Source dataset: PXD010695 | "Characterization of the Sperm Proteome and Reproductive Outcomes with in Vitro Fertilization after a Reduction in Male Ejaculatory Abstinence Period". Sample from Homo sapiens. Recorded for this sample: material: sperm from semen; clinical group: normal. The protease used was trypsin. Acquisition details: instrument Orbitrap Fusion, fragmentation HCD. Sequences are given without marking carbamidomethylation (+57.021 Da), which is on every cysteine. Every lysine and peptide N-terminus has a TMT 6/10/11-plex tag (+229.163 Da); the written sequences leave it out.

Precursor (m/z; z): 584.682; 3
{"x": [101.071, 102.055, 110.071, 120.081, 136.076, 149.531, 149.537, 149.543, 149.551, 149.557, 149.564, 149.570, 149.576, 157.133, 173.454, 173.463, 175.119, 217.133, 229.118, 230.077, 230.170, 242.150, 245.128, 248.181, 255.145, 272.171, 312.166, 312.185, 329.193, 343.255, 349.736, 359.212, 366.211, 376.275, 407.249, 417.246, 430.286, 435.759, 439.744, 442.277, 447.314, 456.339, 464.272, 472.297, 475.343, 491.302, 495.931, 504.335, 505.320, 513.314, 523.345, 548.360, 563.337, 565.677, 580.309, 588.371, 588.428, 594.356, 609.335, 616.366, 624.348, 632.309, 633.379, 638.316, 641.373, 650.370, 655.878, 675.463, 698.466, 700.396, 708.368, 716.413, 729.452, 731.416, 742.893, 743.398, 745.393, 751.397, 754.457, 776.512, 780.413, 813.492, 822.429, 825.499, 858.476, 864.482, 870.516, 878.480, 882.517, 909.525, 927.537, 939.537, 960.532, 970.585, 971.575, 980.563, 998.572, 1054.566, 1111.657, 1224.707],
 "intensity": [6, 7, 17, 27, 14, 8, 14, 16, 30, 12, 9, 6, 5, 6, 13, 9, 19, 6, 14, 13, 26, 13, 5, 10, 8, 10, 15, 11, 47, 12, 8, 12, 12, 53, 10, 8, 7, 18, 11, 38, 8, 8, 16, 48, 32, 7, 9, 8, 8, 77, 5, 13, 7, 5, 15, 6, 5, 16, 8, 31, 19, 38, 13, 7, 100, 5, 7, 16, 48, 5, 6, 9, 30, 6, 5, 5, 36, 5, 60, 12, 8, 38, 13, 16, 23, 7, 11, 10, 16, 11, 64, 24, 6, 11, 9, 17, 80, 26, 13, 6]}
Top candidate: ELLLDGGALQALGPR
Confidence: 0.99
Close rivals: n/a
Chemical formula: C75[13C]4H135N20[15N]O23
Calculated mass: 1751.0144 Da
Protein: Chondroadherin-like protein (CHADL, Q6NUI6)
Position in protein: 258-272
Protein's organism: Homo sapiens
Residues whose order the peaks leave open: none
Peak identities: 175.119 = y1 | 272.171 = y2 | 329.193 = y3 | 442.277 = y4 | 513.314 = y5 | 641.373 = y6 | 754.457 = y7 | 825.499 = y8 | 882.517 = y9 | 939.537 = y10 | 1054.566 = y11 | 359.212 = b1 | 472.297 = b2 | 698.466 = b4 | 813.492 = b5 | 870.516 = b6 | 927.537 = b7 | 998.572 = b8 | 1111.657 = b9 | 255.145 = y2-17 | 312.166 = y3-17 | 624.348 = y6-17 | 909.525 = b7-18 | 980.563 = b8-18 | 229.118 = LD internal | 230.077 = DGG internal | 242.150 = LQ internal | 101.071 = Q immonium | 102.055 = E immonium | 230.170 = intact tag